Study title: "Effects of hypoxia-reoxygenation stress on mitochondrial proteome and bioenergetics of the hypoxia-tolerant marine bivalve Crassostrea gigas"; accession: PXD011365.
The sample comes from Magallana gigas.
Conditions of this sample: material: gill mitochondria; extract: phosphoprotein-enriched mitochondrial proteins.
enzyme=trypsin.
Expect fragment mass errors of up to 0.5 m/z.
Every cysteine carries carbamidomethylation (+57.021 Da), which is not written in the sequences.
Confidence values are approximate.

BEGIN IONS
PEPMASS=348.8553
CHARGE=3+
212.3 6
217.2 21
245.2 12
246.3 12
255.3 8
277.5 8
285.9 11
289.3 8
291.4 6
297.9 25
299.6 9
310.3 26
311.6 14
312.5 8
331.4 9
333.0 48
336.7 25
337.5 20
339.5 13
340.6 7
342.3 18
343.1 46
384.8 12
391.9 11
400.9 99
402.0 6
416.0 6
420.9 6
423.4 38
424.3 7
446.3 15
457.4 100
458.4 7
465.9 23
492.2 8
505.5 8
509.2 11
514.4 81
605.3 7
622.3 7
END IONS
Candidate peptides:
1. QHQDLIYK: 0.80
Observed mass: 1043.544 Da
Identified fragments:
343.1 precursor-H2O(3+)
423.4 y3
310.3 y2
311.6 b5(2+)
509.2 b4
255.3 b4(2+)
424.3 y3 13C
622.3 b5
212.3 y3(2+)